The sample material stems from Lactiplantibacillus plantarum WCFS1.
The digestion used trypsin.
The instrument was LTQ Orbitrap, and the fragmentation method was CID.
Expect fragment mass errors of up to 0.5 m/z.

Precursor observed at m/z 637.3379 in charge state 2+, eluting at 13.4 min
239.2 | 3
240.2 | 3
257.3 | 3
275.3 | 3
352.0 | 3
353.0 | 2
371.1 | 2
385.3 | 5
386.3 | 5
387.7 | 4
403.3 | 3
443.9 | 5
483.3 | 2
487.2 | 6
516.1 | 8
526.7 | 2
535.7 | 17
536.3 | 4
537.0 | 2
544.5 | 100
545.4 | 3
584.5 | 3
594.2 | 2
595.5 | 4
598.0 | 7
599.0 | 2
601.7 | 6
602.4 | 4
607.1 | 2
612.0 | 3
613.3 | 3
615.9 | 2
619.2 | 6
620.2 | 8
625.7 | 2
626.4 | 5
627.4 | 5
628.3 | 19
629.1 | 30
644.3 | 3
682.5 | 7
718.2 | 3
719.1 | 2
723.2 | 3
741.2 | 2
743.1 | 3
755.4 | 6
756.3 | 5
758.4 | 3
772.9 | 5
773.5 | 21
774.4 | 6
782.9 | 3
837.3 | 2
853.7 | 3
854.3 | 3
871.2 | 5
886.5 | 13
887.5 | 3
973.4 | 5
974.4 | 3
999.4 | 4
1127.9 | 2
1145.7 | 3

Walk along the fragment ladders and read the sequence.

The precursor's neutral mass is 1272.661 Da, given m/z 637.3379 and charge 2+.

For the y series, read from the C-terminus and start from water plus a proton (19.018):
y? 516.1: +497.1 = a gap (residues unknown)
y? 644.3: +128.2 = K/Q
y? 773.5: +129.2 = E
y? 886.5: +113.0 = L/I
y? 973.4: +86.9 = S
Remaining mass between the last y ion and MH+: 300.3 = a gap, perhaps H + Y, or N + W

b series from the N-terminal end, starting value H+ (1.007):
b? 758.4: +757.4 = a gap (residues unknown)
b? 871.2: +112.8 = L/I
b? 999.4: +128.2 = K/Q
Whole peptide (MH+, less water) minus the last b ion: 256.3 = maybe K/Q + K/Q

That gives [300.3]SLE(K/Q)L(K/Q)[256.3]; these steps do not settle the rest. Read L as L or I.

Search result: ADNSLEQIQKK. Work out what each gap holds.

300.3: ADN, 300.107 by calculation
256.3: KK, 256.190 by calculation
The whole peptide comes to 1272.667 Da, against 1272.661 measured.

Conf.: confident
Assignments: y9^2 = 544.5, p-NH3^2 = 629.1, y6 = 773.5, p-H2O^2 = 628.3, y9-H2O^2 or y9-NH3^2 = 535.7, y7 = 886.5, y4 = 516.1, y6+i = 774.4, y6-H2O = 755.4, b8 = 871.2, y8 = 973.4, b9 = 999.4, y5 = 644.3, y8+i = 974.4, y7+i = 887.5, b6-H2O = 612.0, b7 = 758.4, b7-NH3 = 741.2